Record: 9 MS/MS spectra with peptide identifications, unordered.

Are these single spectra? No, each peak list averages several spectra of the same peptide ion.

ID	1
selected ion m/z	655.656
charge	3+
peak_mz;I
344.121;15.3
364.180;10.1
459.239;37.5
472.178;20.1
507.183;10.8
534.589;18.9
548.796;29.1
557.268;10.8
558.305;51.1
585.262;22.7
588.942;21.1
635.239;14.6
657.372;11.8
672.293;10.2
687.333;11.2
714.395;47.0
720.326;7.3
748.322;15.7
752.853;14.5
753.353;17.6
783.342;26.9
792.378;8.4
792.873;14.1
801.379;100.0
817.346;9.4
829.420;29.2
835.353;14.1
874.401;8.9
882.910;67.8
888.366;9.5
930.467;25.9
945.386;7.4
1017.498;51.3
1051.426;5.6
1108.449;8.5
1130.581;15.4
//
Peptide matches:
1. TVYPMDQLSTDGVVFHR (99%)
Modified residues: none
Explained intensity: 83%
Residues whose order the peaks leave open: T1-V2, D6-Q7, F15-R17
Fragment ions: 801.379 is y14++, 882.910 is y15++, 1017.498 is y9, 558.305 is y4, 714.395 is y6, 459.239 is y3, 829.420 is y7, 930.467 is y8, 585.262 is int. PMDQL, 588.942 is y15+++, 472.178 is int. PMDQ, 534.589 is y14+++, 753.353 is y13++ isotope, 1130.581 is y10, 344.121 is int. PMD, 752.853 is y13++, 792.873 is y14-NH3++, 835.353 is b7, 657.372 is y5, 687.333 is y12++, 507.183 is int. YPMD, 672.293 is int. PMDQLS, 364.180 is b3, 817.346 is b7-H2O, 874.401 is y15-NH3++, 792.378 is y14-H2O++

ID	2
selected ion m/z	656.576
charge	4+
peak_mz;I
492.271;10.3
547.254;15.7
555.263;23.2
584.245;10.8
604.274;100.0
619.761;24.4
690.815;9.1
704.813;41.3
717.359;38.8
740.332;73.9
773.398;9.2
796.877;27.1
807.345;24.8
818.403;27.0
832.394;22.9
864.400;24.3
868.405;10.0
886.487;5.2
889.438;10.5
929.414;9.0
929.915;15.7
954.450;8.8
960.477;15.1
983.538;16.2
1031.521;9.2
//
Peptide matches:
1. YC(+57.02)NHDVGHALAAVALAAATLGWDAR (90%)
Modified residues: carbamidomethylation on C2
Explained intensity: 75%
Residues whose order the peaks leave open: Y1-L10, A12-V13, W22-R25
Fragment ions: 604.274 is y5, 740.332 is b14++, 704.813 is b13++, 717.359 is y6, 796.877 is b15++, 818.403 is y7, 619.761 is b11++, 555.263 is b16+++, 832.394 is b16++, 547.254 is y4, 960.477 is y9, 584.245 is b10++, 889.438 is y8, 1031.521 is y10

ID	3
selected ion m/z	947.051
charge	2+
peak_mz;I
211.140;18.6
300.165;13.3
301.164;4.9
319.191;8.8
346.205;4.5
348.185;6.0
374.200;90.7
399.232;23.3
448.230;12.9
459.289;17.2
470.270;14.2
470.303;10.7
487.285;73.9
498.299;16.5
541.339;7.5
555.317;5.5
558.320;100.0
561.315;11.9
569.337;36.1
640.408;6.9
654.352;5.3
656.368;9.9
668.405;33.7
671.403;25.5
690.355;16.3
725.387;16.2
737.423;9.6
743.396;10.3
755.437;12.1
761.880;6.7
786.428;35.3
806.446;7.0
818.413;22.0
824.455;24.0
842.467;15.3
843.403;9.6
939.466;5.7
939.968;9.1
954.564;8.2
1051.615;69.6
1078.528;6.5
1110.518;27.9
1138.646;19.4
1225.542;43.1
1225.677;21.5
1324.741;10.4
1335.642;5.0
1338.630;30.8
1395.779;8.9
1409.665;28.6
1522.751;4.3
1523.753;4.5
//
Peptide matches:
1. WIVVAVSSPPTAALAALAR (90%)
Modified residues: none
Explained intensity: 35%
Residues whose order the peaks leave open: W1-I2, P10-R19
Fragment ions: 1051.615 is y11, 569.337 is b5, 668.405 is b6, 824.455 is b8-H2O, 399.232 is b3, 1225.677 is y13, 1138.646 is y12, 498.299 is b4, 842.467 is b8, 300.165 is b2, 755.437 is b7, 561.315 is y12-NH3++, 470.303 is a4, 1324.741 is y14, 737.423 is b7-H2O, 1395.779 is y15, 954.564 is y10, 541.339 is a5, 640.408 is a6, 301.164 is b2 isotope

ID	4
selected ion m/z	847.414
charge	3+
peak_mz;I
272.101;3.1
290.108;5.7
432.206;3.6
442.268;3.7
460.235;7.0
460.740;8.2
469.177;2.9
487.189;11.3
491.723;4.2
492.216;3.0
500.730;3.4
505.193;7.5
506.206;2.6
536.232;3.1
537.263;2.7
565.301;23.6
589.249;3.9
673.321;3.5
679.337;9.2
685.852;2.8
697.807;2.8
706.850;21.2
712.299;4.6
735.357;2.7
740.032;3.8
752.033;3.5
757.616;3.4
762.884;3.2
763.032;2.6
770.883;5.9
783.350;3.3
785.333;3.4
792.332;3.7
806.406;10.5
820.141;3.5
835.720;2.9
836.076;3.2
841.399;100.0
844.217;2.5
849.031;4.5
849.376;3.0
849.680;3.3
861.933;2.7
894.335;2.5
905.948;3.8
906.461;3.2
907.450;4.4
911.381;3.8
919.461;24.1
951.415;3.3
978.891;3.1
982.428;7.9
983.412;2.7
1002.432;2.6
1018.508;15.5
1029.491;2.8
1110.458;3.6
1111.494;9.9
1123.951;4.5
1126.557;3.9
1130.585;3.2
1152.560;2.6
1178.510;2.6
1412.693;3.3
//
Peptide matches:
1. W(+15.99)SSQPQAQAQPADPIPQHDAPVR (90%)
Modified residues: oxidation on W1
Explained intensity: 66%
Residues whose order the peaks leave open: W1-S2, S3-Q4, P5-Q6, A7-Q8, P11-D13, P14-I15, P16-D19, A20-R23
Fragment ions: 841.399 is precursor-H2O+++, 919.461 is y8, 565.301 is y10++, 706.850 is y13++, 1018.508 is y19++, 487.189 is b4-H2O, 806.406 is y15++, 460.740 is y8++ isotope, 982.428 is b9-H2O, 505.193 is b4, 460.235 is y8++, 770.883 is y14++, 290.108 is b2, 712.299 is b6-H2O, 905.948 is y17++, 911.381 is b8-H2O, 442.268 is y4, 1110.458 is b10-H2O, 1412.693 is y13, 906.461 is y17++ isotope, 272.101 is b2-H2O, 861.933 is y16-NH3++, 983.412 is b9-NH3

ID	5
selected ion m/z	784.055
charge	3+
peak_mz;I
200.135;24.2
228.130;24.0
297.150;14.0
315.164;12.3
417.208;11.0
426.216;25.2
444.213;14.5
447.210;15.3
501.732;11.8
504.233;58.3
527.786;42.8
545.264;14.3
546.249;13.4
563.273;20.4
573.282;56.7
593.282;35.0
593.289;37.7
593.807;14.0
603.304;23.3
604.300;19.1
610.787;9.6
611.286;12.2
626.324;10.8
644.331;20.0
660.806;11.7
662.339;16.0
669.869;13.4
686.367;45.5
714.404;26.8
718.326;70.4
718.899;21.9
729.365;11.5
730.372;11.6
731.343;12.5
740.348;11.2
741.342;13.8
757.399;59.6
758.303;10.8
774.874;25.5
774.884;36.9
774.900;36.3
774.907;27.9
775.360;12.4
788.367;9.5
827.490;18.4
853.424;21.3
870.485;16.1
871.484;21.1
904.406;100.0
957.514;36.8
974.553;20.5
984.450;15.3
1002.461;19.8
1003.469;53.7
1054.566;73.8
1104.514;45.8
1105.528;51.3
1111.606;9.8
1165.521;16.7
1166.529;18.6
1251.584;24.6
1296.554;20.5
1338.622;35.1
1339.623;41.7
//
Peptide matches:
1. VDKDGTLDGTYMPSLALFGGHR (90%)
Modified residues: none
Explained intensity: 28%
Residues whose order the peaks leave open: V1-L7, D8-T10, G19-R22
Fragment ions: 1054.566 is y10, 757.399 is y7, 573.282 is y5, 686.367 is y6, 527.786 is y10++, 957.514 is y9, 426.216 is y4, 1296.554 is b12, 1002.461 is b10, 1166.529 is b11 isotope, 1165.521 is b11, 870.485 is y8, 984.450 is b10-H2O, 501.732 is b10++, 729.365 is b7, 788.367 is b15-H2O++

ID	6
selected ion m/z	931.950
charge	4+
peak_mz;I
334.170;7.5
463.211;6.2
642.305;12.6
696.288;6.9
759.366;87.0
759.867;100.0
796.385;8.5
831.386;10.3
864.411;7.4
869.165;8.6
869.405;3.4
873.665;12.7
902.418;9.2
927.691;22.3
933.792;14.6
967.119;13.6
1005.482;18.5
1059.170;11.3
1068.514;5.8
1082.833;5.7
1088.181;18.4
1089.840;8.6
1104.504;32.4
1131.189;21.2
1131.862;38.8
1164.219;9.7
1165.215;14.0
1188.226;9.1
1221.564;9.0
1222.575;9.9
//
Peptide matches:
1. YAVESYLEQILSHGFFHADPHPGNIAVDDVNGGR (90%)
Modified residues: none
Explained intensity: 71%
Residues whose order the peaks leave open: Y1-A2, Y6-L7, E8-F15, F16-D19, P20-H21, P22-I25, V27-G32, G33-R34
Fragment ions: 759.867 is y15++ isotope, 759.366 is y15++, 1104.504 is b19++, 927.691 is precursor-NH3++++, 1131.189 is y31+++, 1088.181 is y30+++, 1165.215 is b32+++, 967.119 is y27+++, 642.305 is y13++, 1059.170 is y29+++, 831.386 is y8, 1164.219 is y32+++, 902.418 is y9, 1221.564 is b21++, 334.170 is b3, 463.211 is b4, 869.405 is b15++

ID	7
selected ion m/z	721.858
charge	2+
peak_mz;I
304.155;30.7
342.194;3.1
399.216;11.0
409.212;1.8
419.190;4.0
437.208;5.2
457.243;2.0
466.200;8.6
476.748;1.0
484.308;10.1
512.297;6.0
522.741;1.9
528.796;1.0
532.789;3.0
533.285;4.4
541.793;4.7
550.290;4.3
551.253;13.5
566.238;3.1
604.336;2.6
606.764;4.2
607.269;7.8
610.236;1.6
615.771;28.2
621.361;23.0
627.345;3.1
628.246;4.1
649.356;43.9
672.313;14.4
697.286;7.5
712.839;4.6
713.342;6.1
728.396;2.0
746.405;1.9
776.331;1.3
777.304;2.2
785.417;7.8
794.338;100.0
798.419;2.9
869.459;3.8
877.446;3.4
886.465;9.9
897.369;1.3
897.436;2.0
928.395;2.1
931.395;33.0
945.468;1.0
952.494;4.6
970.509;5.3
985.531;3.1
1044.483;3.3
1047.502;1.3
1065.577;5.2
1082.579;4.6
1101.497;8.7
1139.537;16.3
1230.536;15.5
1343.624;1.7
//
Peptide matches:
1. VIEGLHPMFDER (99%)
Modified residues: none
Explained intensity: 80%
Residues whose order the peaks leave open: F9-D10, E11-R12
Fragment ions: 794.338 is y6, 649.356 is b6, 931.395 is y7, 304.155 is y2, 615.771 is y10++, 621.361 is a6, 1139.537 is b10, 1230.536 is y10, 672.313 is y11++, 551.253 is y9++, 399.216 is b4, 484.308 is a5, 1101.497 is y9, 466.200 is y7++, 697.286 is y5, 713.342 is precursor-H2O++ isotope, 512.297 is b5, 437.208 is int. EGLH, 712.839 is precursor-H2O++, 606.764 is y10-H2O++, 877.446 is b8, 1044.483 is y8, 342.194 is b3, 777.304 is y6-NH3, 728.396 is b7-H2O, 746.405 is b7, 522.741 is y8++, 1343.624 is y11, 776.331 is y6-H2O

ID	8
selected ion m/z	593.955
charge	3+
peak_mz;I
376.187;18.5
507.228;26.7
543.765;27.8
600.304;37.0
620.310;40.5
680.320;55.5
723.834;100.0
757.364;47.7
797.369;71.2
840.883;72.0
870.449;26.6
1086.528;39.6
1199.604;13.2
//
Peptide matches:
1. VSFSC(+57.02)ISELHLMSNR (99%)
Modified residues: carbamidomethylation on C5
Explained intensity: 100%
Residues whose order the peaks leave open: S7-E8, S13-R15
Fragment ions: 723.834 is y12++, 840.883 is y14++, 797.369 is y13++, 680.320 is y11++, 757.364 is y6, 620.310 is y5, 1086.528 is y9, 600.304 is y10++, 543.765 is y9++, 507.228 is y4, 870.449 is y7, 376.187 is y3, 1199.604 is y10

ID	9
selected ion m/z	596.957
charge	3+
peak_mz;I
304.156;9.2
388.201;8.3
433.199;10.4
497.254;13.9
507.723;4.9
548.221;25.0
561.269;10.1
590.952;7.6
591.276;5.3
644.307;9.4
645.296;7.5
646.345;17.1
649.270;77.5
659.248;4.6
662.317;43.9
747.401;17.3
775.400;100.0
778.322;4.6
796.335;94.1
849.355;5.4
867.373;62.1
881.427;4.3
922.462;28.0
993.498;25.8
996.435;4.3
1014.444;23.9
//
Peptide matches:
1. YRPSGTIFAFTDEER (99%)
Modified residues: none
Explained intensity: 96%
Residues whose order the peaks leave open: Y1-G5, E14-R15
Fragment ions: 775.400 is b7, 796.335 is y6, 649.270 is y5, 867.373 is y7, 662.317 is b6, 922.462 is b8, 993.498 is b9, 548.221 is y4, 1014.444 is y8, 747.401 is a7, 497.254 is b9++, 433.199 is y3, 561.269 is b5, 644.307 is b6-H2O, 304.156 is y2, 388.201 is b7++, 590.952 is precursor-H2O+++, 645.296 is b6-NH3, 849.355 is y7-H2O, 591.276 is precursor-NH3+++, 507.723 is y8++, 778.322 is y6-H2O, 996.435 is y8-H2O

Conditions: The origin of the sample is Zea mays. Fragmentation by CID.